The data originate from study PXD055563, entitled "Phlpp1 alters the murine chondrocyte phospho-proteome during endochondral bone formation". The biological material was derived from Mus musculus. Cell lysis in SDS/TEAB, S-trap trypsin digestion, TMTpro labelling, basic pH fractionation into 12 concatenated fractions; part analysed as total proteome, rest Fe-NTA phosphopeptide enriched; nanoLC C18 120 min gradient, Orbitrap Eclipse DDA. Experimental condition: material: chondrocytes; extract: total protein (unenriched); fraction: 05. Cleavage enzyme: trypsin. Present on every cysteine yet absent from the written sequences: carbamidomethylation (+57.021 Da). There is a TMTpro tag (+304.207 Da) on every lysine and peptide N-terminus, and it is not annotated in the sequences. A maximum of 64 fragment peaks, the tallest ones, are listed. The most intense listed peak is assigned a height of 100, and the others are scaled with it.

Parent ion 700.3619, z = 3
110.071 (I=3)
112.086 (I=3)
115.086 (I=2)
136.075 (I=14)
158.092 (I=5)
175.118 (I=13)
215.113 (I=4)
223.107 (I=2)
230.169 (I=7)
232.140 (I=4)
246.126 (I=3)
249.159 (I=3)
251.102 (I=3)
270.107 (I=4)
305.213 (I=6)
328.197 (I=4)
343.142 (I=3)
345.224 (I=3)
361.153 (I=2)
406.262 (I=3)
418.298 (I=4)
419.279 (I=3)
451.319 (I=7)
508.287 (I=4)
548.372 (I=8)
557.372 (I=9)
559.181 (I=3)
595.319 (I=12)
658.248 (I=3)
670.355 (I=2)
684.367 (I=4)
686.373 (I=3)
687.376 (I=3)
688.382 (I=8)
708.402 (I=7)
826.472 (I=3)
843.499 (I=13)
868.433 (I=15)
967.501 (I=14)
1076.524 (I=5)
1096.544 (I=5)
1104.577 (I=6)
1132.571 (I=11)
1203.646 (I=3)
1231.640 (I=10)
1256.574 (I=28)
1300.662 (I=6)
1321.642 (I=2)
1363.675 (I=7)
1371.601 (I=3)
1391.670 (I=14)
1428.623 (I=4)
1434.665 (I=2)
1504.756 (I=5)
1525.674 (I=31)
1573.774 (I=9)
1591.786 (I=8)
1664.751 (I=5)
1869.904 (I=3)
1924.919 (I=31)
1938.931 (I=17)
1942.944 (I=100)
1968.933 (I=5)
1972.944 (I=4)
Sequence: LRPGDCEVCISYLGR
Confidence in the match: very high, 99%
PTMs: only the fixed ones | Molecular formula: C83[13C]7H148N24[15N]2O27S2 | Error: +0.7 ppm | Matched intensity: 57% | Bond coverage: 14 of 14 | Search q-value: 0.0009 | Taxon: Mus musculus | Observed mass: 2098.064 Da
Fragment annotation: y1 (175.118); y2 (232.140); y3 (345.224); y4 (508.287); y5 (595.319); y6 (708.402); y7 (868.433); y8 (967.501); y9 (1096.544); y10 (1256.574); y11 (1371.601); y12 (1428.623); y13 (1525.674); b1 (418.298); b5 (843.499); b7 (1132.571); b8 (1231.640); b9 (1391.670); b10 (1504.756); b11 (1591.786); y1-NH3 (158.092); y2-NH3 (215.113); y3-NH3 (328.197); y14-NH3 (1664.751); b2-NH3 (557.372); b5-NH3 (826.472); b11-H2O (1573.774); a7 (1104.577); a8 (1203.646); a9 (1363.675); int. SY-CO (223.107); int. SY (251.102); int. PGD (270.107); int. CIS-H2O (343.142); int. CIS (361.153); int. PGDCE (559.181); int. PGDCEV (658.248); immonium R-NH3 (112.086); immonium Y (136.075); whole tag (305.213)